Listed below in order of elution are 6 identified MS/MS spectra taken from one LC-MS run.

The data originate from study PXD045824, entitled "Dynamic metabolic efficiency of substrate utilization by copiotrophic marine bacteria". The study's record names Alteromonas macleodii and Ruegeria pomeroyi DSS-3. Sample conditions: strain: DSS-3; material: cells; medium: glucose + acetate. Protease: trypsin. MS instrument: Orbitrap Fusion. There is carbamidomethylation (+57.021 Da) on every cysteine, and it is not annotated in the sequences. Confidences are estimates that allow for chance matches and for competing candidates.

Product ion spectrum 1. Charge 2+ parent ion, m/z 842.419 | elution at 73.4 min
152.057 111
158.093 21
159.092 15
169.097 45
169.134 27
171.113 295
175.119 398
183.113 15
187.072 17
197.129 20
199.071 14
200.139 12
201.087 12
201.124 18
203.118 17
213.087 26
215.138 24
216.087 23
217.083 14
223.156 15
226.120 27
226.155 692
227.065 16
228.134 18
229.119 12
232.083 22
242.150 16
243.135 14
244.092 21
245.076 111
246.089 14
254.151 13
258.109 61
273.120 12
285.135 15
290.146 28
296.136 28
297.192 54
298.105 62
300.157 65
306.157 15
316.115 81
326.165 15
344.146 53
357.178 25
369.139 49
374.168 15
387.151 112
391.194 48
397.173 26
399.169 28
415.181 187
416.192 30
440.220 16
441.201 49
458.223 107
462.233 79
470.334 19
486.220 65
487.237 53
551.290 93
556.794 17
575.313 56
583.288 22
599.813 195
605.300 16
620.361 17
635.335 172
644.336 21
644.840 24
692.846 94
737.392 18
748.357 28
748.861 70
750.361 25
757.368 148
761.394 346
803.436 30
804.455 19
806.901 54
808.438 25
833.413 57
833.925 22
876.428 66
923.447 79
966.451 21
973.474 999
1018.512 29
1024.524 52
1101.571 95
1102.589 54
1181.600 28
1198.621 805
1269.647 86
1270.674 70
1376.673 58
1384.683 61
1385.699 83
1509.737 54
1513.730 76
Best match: AVEDAPKPDWLATDR 0.99
Peak labels: 973.474 y8 | 1198.621 y10 | 226.155 internal-PK | 175.119 y1 | 761.394 y6 | 171.113 b2 | 599.813 y10^2 | 415.181 b4 | 635.335 y11^2 | 757.368 y13^2 | 245.076 internal-ED | 458.223 a5 | 1101.571 y9 | 692.846 y12^2 | 551.290 y9^2 | 1269.647 y11 | 316.115 internal-EDA | 923.447 b9 | 462.233 y4 | 1513.730 y13 | 748.861 y13-NH3^2 | 876.428 y7 | 300.157 b3 | 486.220 b5 | 298.105 internal-EDA-H2O | 1384.683 y12 | 1376.673 b13-H2O | 833.413 parent-H2O^2 | 575.313 y5 | 297.192 internal-APK | 1509.737 b14 | 806.901 y14^2 | 487.237 y8^2 | 344.146 internal-VED | 391.194 y3 | 169.097 internal-AP | 748.357 y13-H2O^2 | 290.146 y2 | 399.169 internal-PDW | 1181.600 y10-NH3 | 397.173 b4-H2O | 213.087 internal-PD | 583.288 internal-PDWLA | 158.093 y1-NH3 | 201.124 internal-VE-CO | 187.072 internal-DA | 227.065 internal-ED-H2O | 374.168 y3-NH3 | 159.092 immonium W | 217.083 internal-TD | 199.071 internal-TD-H2O | 273.120 y2-NH3 | 229.119 internal-VE

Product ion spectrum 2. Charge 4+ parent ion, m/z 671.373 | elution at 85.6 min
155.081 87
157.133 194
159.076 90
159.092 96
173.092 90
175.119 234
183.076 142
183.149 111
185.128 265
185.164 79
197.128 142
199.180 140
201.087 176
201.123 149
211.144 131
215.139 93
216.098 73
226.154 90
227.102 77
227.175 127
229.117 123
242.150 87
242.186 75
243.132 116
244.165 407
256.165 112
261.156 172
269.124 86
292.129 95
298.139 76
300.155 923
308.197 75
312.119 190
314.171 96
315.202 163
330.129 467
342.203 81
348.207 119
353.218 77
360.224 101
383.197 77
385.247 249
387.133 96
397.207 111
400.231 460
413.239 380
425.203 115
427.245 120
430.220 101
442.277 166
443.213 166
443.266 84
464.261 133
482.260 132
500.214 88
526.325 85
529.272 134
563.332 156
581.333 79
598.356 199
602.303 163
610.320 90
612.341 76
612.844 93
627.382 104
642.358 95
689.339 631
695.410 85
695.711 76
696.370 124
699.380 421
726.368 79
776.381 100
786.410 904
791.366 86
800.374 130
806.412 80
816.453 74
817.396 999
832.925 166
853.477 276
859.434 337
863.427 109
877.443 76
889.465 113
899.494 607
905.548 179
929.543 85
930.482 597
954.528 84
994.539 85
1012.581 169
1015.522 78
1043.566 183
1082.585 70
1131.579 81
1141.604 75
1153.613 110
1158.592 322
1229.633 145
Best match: LKEVQPPLILCTHAQTPEAIQAPK 0.99
Peak labels: 244.165 y2 | 853.477 y8 | 598.356 b5 | 905.548 b8 | 832.925 y15^2 | 315.202 y3 | 696.370 y13^2 | 427.245 y8^2 | 348.207 b6^2 | 889.465 y16^2 | 1153.613 y11 | 627.382 y6 | 776.381 y14^2 | 226.154 y2-H2O | 695.410 b6 | 994.539 y18^2 | 443.266 y4 | 954.528 y9 | 581.333 b5-NH3 | 353.218 b3-H2O | 695.711 y19^3 | 242.186 b2 | 1082.585 y10

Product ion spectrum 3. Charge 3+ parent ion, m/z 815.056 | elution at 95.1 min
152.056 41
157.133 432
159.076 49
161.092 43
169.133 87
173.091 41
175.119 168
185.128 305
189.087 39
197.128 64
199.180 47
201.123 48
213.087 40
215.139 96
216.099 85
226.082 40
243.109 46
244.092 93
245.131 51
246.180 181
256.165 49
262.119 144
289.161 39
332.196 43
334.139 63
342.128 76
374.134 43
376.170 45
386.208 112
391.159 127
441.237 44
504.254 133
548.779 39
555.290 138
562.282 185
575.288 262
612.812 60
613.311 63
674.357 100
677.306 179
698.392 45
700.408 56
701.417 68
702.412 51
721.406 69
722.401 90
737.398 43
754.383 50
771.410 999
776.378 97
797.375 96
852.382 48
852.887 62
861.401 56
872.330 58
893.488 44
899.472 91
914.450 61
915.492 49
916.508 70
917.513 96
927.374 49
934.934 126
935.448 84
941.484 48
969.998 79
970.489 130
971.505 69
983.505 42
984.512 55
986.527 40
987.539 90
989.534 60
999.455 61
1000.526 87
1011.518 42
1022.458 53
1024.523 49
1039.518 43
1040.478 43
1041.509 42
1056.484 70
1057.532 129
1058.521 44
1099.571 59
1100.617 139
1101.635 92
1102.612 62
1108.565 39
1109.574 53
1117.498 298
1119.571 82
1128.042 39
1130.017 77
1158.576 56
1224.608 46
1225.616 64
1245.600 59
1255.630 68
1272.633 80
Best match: STYGTGCFALLNTGTQPVASQNR 0.90
Peak labels: 771.410 y7 | 575.288 y5 | 175.119 y1 | 504.254 y4 | 1057.532 y10 | 391.159 b4-H2O | 386.208 y7^2 | 674.357 y6 | 899.472 y8 | 1000.526 y9 | 216.099 internal-GTG | 1272.633 y12 | 334.139 b3-H2O | 1158.576 y11 | 754.383 y7-NH3 | 927.374 b9-H2O | 441.237 y8-H2O^2 | 161.092 a2 | 1039.518 y10-H2O | 983.505 y9-NH3 | 289.161 y2 | 1128.042 y21^2 | 189.087 b2
Further peaks fit a co-eluting peptide: AIFNEFQGGSFKPEDVDGSGDVK (3+, m/z 815.05): 185.128 b2 | 246.180 y2 | 332.196 b3 | 562.282 y6 | 677.306 y7 | 776.378 y8 | 1117.498 y11 | 1245.600 y12

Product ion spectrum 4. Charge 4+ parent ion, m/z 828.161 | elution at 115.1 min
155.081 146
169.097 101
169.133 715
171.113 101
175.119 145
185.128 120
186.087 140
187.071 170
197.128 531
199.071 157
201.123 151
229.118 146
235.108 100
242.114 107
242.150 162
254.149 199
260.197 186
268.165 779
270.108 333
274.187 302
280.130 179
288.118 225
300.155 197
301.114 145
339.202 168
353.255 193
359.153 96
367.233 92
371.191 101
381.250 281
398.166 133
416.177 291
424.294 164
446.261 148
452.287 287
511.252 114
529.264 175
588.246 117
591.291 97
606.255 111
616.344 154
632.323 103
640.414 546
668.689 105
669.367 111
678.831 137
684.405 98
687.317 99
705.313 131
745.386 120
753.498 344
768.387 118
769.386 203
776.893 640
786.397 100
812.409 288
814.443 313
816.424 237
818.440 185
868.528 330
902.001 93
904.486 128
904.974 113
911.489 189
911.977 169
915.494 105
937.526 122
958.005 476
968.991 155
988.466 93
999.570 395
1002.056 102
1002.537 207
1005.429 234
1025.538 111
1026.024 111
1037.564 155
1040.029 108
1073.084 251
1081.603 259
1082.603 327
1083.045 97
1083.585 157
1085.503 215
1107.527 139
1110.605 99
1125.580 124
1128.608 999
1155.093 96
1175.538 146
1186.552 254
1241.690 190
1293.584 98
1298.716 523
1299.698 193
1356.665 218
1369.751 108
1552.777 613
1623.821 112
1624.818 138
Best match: STASQMVGQDVAMPVALAPVGLTGMQHADGEIK 0.90
Peak labels: 268.165 internal-PVA | 776.893 y15^2 | 1552.777 y15 | 812.409 y16^2 | 452.287 internal-PVALA | 381.250 internal-PVAL | 1186.552 y11 | 1005.429 b10 | 1356.665 y13 | 1085.503 y10 | 1002.537 y20^2 | 769.386 y7 | 254.149 internal-PVG | 260.197 y2 | 446.261 y4 | 1175.538 b12 | 301.114 internal-GQD | 1624.818 y16 iso1 | 678.831 y13^2 | 705.313 b7 | 904.486 y18^2 | 768.387 y15-NH3^2 | 588.246 b6-H2O | 1623.821 y16 | 606.255 b6 | 242.114 b3-H2O | 668.689 y20^3 | 632.323 y6 | 687.317 b7-H2O | 367.233 internal-PVGL
Further peaks fit a co-eluting peptide: EGIAYPAHVADLCPGLPAWEALK (3+, m/z 826.75): 187.071 b2 | 300.155 b3 | 371.191 b4 | 814.443 y7 | 1081.603 y10

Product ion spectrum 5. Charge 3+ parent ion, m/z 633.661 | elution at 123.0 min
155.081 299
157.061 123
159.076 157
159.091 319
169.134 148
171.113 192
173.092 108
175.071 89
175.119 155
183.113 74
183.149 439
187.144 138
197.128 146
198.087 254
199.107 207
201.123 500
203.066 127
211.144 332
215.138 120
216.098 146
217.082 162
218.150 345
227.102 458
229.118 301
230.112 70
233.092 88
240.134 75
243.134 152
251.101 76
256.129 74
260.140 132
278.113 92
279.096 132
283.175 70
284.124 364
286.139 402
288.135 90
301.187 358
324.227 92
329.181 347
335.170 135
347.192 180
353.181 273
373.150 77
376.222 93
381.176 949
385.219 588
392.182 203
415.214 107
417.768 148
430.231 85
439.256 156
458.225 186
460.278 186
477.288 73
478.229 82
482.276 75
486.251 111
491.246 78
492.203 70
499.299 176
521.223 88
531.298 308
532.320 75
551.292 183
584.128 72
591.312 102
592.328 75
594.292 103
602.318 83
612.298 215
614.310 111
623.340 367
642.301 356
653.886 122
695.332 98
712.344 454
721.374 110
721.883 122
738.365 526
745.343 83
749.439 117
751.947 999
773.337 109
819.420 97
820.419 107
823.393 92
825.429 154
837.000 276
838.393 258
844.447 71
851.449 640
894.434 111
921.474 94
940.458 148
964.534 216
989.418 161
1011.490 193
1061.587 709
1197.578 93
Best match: ASGIEPGPEPLLDYLEAK 0.99
Peak labels: 381.176 internal-EPGP | 1061.587 y9 | 851.449 y7 | 738.365 y6 | 201.123 y2-NH3 | 623.340 y5 | 284.124 internal-EPG | 301.187 a4 | 329.181 b4 | 218.150 y2 | 531.298 y9^2 | 838.393 b9 | 198.087 b3-H2O | 964.534 y8 | 612.298 b7 | 392.182 internal-LDY | 458.225 b5 | 460.278 y4 | 347.192 y3 | 159.076 b2 | 439.256 internal-PLLD | 216.098 b3 | 594.292 b7-H2O | 591.312 internal-PGPEPL | 324.227 internal-PLL | 521.223 internal-DYLE | 430.231 a5 | 602.318 internal-PLLDY | 478.229 internal-PGPEP

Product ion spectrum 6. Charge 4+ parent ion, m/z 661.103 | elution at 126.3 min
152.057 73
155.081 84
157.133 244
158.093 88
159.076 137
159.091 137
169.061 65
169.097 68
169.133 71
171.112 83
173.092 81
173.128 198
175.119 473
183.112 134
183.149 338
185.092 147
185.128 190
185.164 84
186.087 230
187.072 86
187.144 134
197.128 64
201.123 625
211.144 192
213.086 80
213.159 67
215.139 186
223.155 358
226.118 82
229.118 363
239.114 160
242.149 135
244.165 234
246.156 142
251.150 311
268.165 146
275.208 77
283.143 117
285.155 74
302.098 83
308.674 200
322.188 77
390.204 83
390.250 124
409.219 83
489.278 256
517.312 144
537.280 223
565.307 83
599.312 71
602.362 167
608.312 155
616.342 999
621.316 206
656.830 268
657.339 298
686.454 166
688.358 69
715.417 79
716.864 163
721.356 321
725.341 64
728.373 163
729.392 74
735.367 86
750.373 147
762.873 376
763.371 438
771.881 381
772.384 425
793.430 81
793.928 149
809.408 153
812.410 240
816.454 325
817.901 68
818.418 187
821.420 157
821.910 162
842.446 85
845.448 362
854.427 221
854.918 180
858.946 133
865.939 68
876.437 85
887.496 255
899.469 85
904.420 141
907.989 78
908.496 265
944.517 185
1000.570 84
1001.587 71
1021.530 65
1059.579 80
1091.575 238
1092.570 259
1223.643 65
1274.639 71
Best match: HIADLDRLSGYAETVLATVPESKR 0.99
Peak labels: 616.342 y5 | 175.119 y1 | 763.371 b14-NH3^2 | 772.384 b14^2 iso1 | 771.881 b14^2 | 762.873 b14-H2O^2 | 845.448 y16-H2O^2 | 223.155 a2 | 816.454 y7 | 721.356 b13^2 | 251.150 b2 | 656.830 b12^2 | 887.496 y8 | 812.410 b15-H2O^2 | 621.316 b11^2 | 308.674 y5^2 | 821.420 b7 | 390.250 y3 | 158.093 y1-NH3 | 1000.570 y9 | 793.430 a7 | 715.417 y6 | 322.188 b3 | 599.312 y5-NH3 | 1021.530 b9